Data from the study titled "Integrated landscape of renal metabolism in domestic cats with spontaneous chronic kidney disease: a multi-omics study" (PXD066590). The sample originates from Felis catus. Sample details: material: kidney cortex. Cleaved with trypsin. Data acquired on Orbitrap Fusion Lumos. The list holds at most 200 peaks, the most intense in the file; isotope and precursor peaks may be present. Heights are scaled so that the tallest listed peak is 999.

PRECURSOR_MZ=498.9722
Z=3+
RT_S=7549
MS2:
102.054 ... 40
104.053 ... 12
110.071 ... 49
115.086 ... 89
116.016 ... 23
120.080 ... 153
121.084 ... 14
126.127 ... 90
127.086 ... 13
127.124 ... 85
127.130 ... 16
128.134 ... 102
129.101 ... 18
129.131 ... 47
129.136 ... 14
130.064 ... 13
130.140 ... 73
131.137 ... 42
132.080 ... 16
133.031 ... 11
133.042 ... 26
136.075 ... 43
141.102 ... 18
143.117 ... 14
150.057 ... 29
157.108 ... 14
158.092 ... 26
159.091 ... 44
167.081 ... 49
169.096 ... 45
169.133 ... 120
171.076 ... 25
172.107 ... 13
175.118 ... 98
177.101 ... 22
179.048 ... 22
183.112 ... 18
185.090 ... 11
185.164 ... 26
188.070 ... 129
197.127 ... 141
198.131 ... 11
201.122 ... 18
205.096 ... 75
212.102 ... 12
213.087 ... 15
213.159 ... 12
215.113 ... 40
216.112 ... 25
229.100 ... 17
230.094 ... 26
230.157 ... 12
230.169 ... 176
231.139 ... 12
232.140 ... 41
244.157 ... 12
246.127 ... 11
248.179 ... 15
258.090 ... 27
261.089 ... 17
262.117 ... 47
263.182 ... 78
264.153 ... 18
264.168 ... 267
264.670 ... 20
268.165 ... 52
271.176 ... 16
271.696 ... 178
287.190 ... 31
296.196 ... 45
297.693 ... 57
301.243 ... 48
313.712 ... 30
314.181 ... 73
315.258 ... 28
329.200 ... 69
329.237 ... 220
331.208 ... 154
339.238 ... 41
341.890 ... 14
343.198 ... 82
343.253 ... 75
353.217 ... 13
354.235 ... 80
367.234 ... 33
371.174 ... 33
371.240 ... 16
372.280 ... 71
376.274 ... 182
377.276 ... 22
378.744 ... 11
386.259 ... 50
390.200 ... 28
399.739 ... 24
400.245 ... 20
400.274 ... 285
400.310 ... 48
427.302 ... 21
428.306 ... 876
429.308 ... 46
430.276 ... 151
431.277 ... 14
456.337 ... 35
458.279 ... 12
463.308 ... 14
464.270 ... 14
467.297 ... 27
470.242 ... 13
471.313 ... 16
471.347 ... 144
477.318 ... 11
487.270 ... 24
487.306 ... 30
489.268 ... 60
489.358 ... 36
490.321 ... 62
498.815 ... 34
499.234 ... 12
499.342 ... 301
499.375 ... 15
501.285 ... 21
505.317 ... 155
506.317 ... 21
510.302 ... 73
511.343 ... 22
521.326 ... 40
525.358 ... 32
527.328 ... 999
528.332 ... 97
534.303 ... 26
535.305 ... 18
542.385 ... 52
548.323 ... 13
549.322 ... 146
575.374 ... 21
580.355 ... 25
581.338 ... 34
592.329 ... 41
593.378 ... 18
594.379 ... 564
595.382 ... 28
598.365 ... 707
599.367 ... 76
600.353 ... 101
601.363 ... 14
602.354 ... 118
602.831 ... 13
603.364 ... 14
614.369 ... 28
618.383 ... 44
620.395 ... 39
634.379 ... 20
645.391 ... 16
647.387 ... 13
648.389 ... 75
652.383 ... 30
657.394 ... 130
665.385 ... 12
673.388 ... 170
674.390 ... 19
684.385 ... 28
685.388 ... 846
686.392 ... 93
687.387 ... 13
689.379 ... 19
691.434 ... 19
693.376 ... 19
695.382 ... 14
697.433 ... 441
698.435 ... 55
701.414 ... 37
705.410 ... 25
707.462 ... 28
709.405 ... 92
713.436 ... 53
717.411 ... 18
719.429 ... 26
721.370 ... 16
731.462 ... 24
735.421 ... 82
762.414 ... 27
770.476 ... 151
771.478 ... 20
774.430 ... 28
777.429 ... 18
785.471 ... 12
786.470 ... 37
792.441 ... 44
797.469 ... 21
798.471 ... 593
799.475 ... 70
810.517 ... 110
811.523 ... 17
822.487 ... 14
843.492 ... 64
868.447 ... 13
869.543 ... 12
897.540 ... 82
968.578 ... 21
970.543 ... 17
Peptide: (+229.16)-VVPC(+57.02)LVAPVVGR
ID confidence: very high
Mods: a TMT 6/10/11-plex tag on the N-terminus and carbamidomethylation on C4 | Elemental formula: C65[13C]4H120N17[15N]O16S | Calculated mass: 1493.8955 Da | Error: -0.5 ppm | Explained intensity: 57% | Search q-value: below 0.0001 | Source protein: Calponin-homology (CH) domain-containing protein (FLNB, A0ABI7YC43) | Residues: 988-999 | Organism: Felis catus | Neutral mass: 1493.895 Da | Order taken from the database: none
Peaks accounted for:
  126.13 reporter ion
  127.12 reporter ion
  127.13 reporter ion
  128.13 reporter ion
  129.13 reporter ion
  129.14 reporter ion
  130.14 reporter ion
  131.14 reporter ion
  133.04 C(cam) immonium
  141.10 AP-CO internal
  157.11 y1-H2O
  158.09 y1-NH3
  169.10 AP internal
  169.13 VP-CO internal
  175.12 y1
  185.16 LV-CO internal
  197.13 VP internal
  198.13 VP internal isotope
  213.16 LV internal
  215.11 y2-NH3
  230.09 PC(+57.02)-CO internal
  230.17 tag ion
  232.14 y2
  258.09 PC(+57.02) internal
  264.17 y5++
  264.67 y5++ isotope
  268.17 VAP internal
  296.20 PVV internal
  301.24 a1
  314.18 y3-NH3
  329.24 b1
  331.21 y3
  353.22 PVVG internal
  367.23 VAPV internal
  371.17 PC(+57.02)L internal
  400.31 a2
  428.31 b2
  429.31 b2 isotope
  430.28 y4
  431.28 y4 isotope
  470.24 VPC(+57.02)L internal
  510.30 y5-NH3
  525.36 b3
  527.33 y5
  528.33 y5 isotope
  534.30 y10++
  581.34 y6-NH3
  598.37 y6
  599.37 y6 isotope
  657.39 a4
  685.39 b4
  686.39 b4 isotope
  697.43 y7
  698.44 y7 isotope
  770.48 a5
  771.48 a5 isotope
  798.47 b5
  799.48 b5 isotope
  810.52 y8
  811.52 y8 isotope
  869.54 a6
  897.54 b6
  968.58 b7
  970.54 y9